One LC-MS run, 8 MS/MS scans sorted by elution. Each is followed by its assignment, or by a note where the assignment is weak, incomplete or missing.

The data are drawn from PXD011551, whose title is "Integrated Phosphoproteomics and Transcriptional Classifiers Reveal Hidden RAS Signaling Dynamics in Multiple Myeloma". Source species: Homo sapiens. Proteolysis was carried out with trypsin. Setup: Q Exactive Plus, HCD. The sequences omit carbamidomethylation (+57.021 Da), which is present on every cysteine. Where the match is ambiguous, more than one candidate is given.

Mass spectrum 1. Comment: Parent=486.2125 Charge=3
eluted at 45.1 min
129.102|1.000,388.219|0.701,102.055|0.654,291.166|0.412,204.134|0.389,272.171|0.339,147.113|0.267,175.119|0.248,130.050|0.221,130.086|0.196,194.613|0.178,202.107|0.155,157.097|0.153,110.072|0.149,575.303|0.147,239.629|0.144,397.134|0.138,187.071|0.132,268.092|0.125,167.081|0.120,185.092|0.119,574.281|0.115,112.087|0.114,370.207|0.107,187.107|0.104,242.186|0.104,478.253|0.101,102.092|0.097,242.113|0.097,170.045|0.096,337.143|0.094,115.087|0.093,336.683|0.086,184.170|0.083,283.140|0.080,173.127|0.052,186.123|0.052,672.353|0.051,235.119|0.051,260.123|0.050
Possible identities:
#1 KLTS[+79.9663]DEEGEPSGK (0.65)
#2 KLT[+79.9663]SDEEGEPSGK (0.35)
Protein's organism: Homo sapiens | Neutral mass: 1455.616 Da
Explained peaks, taking the likeliest candidate: y1 = 147.113, y2 = 204.134, y3 = 291.166, y4 = 388.219, y4^2 = 194.613, y6 = 574.281, b2 = 242.186, y1-18 = 129.102, y1-17 = 130.086, y2-18 = 186.123, y2-17 = 187.107, y4-18 = 370.207, internal-PSG = 242.113, imm. E = 102.055

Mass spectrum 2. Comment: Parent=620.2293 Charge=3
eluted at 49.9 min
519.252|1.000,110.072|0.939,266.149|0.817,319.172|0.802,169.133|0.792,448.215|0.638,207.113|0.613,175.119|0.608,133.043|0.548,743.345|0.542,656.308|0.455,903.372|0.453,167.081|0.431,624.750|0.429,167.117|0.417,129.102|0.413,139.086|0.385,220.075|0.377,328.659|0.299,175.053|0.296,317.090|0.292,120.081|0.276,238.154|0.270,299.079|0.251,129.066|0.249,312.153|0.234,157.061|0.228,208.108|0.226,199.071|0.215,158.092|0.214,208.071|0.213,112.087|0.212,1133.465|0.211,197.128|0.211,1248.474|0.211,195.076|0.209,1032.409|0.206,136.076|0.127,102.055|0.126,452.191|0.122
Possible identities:
#1 CSS[+79.9663]PVDTECSHAEGSR (0.70)
#2 CS[+79.9663]SPVDTECSHAEGSR (0.25)
Protein's organism: Homo sapiens | Neutral mass: 1857.666 Da
Explained peaks, taking the likeliest candidate: y1 = 175.119, y3 = 319.172, y4 = 448.215, y5 = 519.252, y6 = 656.308, y6^2 = 328.659, y7 = 743.345, y8 = 903.372, y8^2 = 452.191, y9 = 1032.409, y10 = 1133.465, y11^2 = 624.750, y1-17 = 158.092, b3-98 = 317.090, a1 = 133.043, a2 = 220.075, internal-PV-28 = 169.133, internal-PV = 197.128, internal-PVD = 312.153, imm. E = 102.055, imm. H = 110.072, imm. R-17 = 112.087

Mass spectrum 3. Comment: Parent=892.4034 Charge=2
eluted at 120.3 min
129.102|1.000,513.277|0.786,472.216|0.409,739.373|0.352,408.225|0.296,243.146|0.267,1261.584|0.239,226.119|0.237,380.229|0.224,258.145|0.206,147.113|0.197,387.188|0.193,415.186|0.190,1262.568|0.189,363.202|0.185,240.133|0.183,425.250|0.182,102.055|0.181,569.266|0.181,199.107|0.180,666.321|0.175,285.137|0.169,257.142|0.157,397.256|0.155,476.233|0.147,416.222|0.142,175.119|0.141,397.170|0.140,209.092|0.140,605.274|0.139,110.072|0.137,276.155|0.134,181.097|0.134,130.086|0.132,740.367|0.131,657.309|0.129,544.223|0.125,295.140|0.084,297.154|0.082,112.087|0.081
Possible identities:
#1 KNS[+79.9663]IPTSEEIEAEEK (0.90)
Modifications: phosphorylation on S3 | Precursor error: -0.1 ppm | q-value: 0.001 | Protein's organism: Homo sapiens | Neutral mass: 1782.792 Da
Explained peaks: y1 = 147.113, y2 = 276.155, y4 = 476.233, y5 = 605.274, y11 = 1261.584, b2 = 243.146, y1-18 = 129.102, y1-17 = 130.086, y2-18 = 258.145, y3-18 = 387.188, b2-17 = 226.119, b4-98 = 425.250, internal-PTSEE = 544.223, internal-PTSEEI = 657.309, imm. E = 102.055

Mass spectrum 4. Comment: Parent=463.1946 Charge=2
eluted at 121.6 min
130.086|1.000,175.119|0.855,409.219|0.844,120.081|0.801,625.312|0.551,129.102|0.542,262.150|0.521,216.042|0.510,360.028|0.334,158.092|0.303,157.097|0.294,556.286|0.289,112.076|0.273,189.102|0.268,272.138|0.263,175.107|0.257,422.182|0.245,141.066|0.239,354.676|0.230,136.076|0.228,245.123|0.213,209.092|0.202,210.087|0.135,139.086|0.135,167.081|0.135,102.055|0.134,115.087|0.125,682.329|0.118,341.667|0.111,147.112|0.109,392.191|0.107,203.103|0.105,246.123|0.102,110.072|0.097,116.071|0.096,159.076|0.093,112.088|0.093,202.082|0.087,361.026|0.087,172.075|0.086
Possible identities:
#1 TTS[+79.9663]FFSR (0.98)
Modifications: phosphorylation on S3 | Precursor error: +0.4 ppm | Protein's organism: Homo sapiens | Neutral mass: 924.375 Da
Explained peaks: y1 = 175.119, y2 = 262.150, y3 = 409.219, y4 = 556.286, b2 = 203.103, y1-17 = 158.092, y2-17 = 245.123, y3-17 = 392.191, y5-98 = 625.312, a2 = 175.107, imm. R-17 = 112.088, imm. F = 120.081

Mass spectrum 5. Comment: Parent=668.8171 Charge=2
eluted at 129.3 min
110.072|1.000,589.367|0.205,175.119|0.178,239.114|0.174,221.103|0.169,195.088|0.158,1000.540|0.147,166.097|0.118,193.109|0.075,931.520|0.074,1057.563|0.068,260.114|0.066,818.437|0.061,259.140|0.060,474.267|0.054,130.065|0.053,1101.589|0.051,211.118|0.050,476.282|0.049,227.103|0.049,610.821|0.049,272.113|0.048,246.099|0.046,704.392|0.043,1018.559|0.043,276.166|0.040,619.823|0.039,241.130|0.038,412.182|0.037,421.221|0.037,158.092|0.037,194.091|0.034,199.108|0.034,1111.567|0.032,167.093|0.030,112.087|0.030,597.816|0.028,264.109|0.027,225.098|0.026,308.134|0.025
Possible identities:
#1 HTS[+79.9663]LNDLSLTR (0.98)
Modifications: phosphorylation on S3 | Precursor error: +0.9 ppm | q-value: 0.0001 | Protein's organism: Homo sapiens | Neutral mass: 1335.620 Da
Explained peaks: y1 = 175.119, y2 = 276.166, y4 = 476.282, y5 = 589.367, y6 = 704.392, y7 = 818.437, y8 = 931.520, b2 = 239.114, y1-17 = 158.092, y2-17 = 259.140, y9-98 = 1000.540, y10-98 = 1101.589, b2-18 = 221.103, b3-98 = 308.134, b4-98 = 421.221, a2 = 211.118, parent-98^2 = 619.823, imm. H = 110.072, imm. R-17 = 112.087

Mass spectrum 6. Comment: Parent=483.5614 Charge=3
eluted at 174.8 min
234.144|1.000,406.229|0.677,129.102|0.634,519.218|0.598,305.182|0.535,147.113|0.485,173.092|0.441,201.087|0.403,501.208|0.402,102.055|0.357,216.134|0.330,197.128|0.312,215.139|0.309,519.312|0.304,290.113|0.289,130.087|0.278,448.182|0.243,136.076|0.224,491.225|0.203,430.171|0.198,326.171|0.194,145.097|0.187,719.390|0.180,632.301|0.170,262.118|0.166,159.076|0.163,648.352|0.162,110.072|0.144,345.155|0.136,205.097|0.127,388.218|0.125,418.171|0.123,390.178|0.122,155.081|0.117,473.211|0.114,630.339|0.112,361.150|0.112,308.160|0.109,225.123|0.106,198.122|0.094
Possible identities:
#1 TGS[+79.9663]YGALAEITASK (0.95)
Modifications: phosphorylation on S3 | Precursor error: +1.9 ppm | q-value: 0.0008 | Protein's organism: Homo sapiens | Neutral mass: 1447.662 Da
Explained peaks: y1 = 147.113, y2 = 234.144, y3 = 305.182, y4 = 406.229, y5 = 519.312, y6 = 648.352, y7 = 719.390, b2 = 159.076, y1-18 = 129.102, y1-17 = 130.087, y2-18 = 216.134, y4-18 = 388.218, y6-18 = 630.339, b5-98 = 448.182, b6-98 = 519.218, b7-98 = 632.301, internal-TA-28 = 145.097, internal-TA-18 = 155.081, internal-TA = 173.092, internal-IT-18 = 197.128, internal-AE = 201.087, internal-IT = 215.139, imm. E = 102.055, imm. Y = 136.076

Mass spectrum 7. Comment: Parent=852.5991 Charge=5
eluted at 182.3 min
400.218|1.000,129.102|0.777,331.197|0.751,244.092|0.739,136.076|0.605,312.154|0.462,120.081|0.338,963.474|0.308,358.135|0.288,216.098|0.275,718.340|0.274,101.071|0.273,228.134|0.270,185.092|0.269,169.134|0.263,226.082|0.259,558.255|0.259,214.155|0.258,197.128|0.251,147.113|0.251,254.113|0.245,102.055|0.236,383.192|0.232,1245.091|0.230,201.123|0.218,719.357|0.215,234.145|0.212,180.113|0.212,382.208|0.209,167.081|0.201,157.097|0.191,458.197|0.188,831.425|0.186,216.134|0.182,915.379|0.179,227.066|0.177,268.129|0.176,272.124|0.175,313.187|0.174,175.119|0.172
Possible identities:
#1 NENPVDYTVQIPPSTTYAITPMKRPMEEDGEEKS[+79.9663]PSK (0.40)
#2 NENPVDYTVQIPPSTTYAIT[+79.9663]PMKRPMEEDGEEKSPSK (0.10)
#3 anything else (0.50)
Neutral mass: 4257.959 Da
Explained peaks, taking the likeliest candidate: y1 = 147.113, y2 = 234.145, y3 = 331.197, b2 = 244.092, b3 = 358.135, y1-18 = 129.102, y2-18 = 216.134, y3-18 = 313.187, y3-18^2 = 157.097, y4-98 = 400.218, b2-18 = 226.082, b2-17 = 227.066, b8-18 = 915.379, a2 = 216.098, internal-PS-18 = 167.081, internal-PV-28 = 169.134, internal-PS = 185.092, internal-PV = 197.128, internal-TV = 201.123, internal-VQ = 228.134, internal-PVD = 312.154, internal-PPST = 383.192, imm. Q = 101.071, imm. E = 102.055, imm. Y = 136.076

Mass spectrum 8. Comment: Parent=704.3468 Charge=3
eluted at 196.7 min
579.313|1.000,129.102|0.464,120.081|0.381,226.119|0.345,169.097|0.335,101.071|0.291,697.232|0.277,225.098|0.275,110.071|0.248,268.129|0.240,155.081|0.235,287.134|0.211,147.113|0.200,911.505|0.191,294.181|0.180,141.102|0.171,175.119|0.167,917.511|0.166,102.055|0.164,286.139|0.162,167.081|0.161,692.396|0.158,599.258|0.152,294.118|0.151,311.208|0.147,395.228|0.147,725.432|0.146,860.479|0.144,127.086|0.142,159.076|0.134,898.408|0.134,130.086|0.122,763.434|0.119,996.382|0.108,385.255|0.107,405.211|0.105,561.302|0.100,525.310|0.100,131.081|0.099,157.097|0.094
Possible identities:
#1 SHS[+79.9663]TGFIEGVVGPALPSTFK (0.85)
#2 SHST[+79.9663]GFIEGVVGPALPSTFK (0.10)
Modifications: phosphorylation on S3 | Precursor error: +2.3 ppm | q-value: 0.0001 | Protein's organism: Homo sapiens | Neutral mass: 2110.019 Da
Explained peaks, taking the likeliest candidate: y1 = 147.113, y2 = 294.181, y3 = 395.228, y5 = 579.313, y6 = 692.396, y7 = 763.434, y8 = 860.479, y9 = 917.511, b2 = 225.098, b6 = 697.232, b9 = 996.382, y1-18 = 129.102, y1-17 = 130.086, y5-18 = 561.302, b3-98 = 294.118, b6-98 = 599.258, b9-98 = 898.408, internal-GP-28 = 127.086, internal-TG-28 = 131.081, internal-PA-28 = 141.102, internal-GP = 155.081, internal-GV = 157.097, internal-TG = 159.076, internal-PA = 169.097, internal-GPA = 226.119, internal-EGV-18 = 268.129, internal-EGV = 286.139, imm. E = 102.055, imm. H = 110.071, imm. F = 120.081